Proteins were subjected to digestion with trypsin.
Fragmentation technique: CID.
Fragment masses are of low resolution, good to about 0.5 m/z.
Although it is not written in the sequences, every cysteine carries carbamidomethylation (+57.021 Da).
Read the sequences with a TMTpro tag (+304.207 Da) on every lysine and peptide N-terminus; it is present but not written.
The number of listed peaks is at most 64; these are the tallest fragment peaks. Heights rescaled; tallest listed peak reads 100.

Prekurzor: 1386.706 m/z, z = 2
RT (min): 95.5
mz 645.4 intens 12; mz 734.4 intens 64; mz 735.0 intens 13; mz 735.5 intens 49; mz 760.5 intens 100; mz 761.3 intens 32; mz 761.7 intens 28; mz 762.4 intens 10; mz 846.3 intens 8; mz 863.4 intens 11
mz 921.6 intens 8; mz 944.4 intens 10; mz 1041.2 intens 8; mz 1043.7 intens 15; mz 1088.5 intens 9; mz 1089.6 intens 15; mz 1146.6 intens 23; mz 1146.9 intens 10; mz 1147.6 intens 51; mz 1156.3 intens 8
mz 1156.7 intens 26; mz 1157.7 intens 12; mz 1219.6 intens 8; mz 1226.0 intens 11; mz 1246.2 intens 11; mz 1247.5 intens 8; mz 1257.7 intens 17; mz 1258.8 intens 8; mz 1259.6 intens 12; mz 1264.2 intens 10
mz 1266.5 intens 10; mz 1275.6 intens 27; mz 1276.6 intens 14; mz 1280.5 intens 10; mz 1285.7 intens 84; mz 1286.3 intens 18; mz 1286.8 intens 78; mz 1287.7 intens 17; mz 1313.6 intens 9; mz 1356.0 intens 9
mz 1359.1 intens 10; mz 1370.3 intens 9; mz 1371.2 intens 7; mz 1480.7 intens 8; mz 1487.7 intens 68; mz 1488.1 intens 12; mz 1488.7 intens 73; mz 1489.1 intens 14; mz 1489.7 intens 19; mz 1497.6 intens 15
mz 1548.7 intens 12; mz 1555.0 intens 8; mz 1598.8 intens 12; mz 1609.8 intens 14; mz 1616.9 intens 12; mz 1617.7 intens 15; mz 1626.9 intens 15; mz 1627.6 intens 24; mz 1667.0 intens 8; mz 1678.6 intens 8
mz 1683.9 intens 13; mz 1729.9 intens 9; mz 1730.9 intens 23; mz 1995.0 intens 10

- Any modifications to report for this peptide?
  No modifications to list.

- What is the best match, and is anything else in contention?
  {"GIGLDGPELEPDEGPEEPGEK": "99%"}

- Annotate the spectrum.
    734.4 y4
  863.4 y5
  1089.6 y7
  1146.6 y8
  1275.6 y9
  1487.7 y11
  1616.9 y12
  1729.9 y13
  645.4 b4
  760.5 b5
  1043.7 b8
  1156.7 b9
  1285.7 b10
  1497.6 b12
  1626.9 b13
  1683.9 b14
  1995.0 y16-H2O
  1480.7 b12-NH3
  1667.0 b14-NH3
  1257.7 a10 or y9-H2O
  1598.8 y12-H2O or a13
  761.3 b5 isotope
  1157.7 b9 isotope
  1276.6 y9 isotope
  1617.7 y12 isotope